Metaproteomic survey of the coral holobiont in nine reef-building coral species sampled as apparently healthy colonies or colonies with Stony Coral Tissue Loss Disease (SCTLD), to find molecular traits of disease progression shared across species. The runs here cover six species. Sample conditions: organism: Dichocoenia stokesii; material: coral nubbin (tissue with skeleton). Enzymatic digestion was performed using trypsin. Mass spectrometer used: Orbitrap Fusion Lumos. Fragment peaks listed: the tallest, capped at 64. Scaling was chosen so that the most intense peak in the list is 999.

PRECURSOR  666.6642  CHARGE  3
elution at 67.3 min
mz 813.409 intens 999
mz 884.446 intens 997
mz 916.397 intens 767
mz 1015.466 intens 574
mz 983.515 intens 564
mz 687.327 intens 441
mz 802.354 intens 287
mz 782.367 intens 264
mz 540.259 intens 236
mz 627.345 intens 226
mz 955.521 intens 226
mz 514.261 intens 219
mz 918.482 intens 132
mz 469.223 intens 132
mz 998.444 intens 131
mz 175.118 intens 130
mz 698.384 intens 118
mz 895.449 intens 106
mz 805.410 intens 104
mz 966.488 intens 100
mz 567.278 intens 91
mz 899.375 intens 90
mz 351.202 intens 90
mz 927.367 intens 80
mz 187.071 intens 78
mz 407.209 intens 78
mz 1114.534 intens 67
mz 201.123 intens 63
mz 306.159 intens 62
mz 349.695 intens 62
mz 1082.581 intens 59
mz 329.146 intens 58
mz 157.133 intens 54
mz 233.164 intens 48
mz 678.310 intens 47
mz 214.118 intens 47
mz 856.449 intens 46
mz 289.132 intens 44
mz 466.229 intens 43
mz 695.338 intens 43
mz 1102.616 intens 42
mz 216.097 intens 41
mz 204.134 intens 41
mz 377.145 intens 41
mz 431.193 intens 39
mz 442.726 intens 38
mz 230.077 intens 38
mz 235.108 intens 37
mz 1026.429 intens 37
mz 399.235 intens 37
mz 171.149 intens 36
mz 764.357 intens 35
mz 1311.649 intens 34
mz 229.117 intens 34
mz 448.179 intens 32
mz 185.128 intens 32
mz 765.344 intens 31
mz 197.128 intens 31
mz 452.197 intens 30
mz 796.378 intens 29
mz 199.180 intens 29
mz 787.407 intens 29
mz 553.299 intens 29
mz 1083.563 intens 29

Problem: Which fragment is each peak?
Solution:
internal LA-CO: 157.133
y1: 175.118
internal LA: 185.128
internal AD: 187.071
internal DL-CO: 201.123
internal VN: 214.118
internal DL: 229.117
internal ND: 230.077
internal AY: 235.108
y2-NH3: 289.132
y2: 306.159
internal VND: 329.146
b6^2: 349.695
internal NDF: 377.145
b3: 399.235
b7^2: 407.209
b8^2: 442.726
internal NDFA: 448.179
y3-NH3: 452.197
y3: 469.223
b4: 514.261
y4: 540.259
b5: 627.345
y5: 687.327
b6: 698.384
b7-NH3: 796.378
y6: 802.354
b7: 813.409
a8: 856.449
b8: 884.446
y7-NH3: 899.375
y7: 916.397
a9: 955.521
b9-NH3: 966.488
b9: 983.515
y8-NH3: 998.444
y8: 1015.466
b10: 1082.581
y9: 1114.534
b12: 1311.649

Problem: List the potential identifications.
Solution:
1. RLEDLADAVVNDFAYMR | almost certain

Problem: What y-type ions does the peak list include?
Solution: y1, y2, y3, y4, y5, y6, y7, y8 and y9.

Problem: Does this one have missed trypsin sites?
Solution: n = 1; after R1.

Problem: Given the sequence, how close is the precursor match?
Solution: The calculated m/z comes out at 666.6632, for an error of +1.6 ppm.

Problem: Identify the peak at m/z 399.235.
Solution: The annotation at m/z 399.235 is b3, which stands for the first 3 residues (RLE), charge 1+.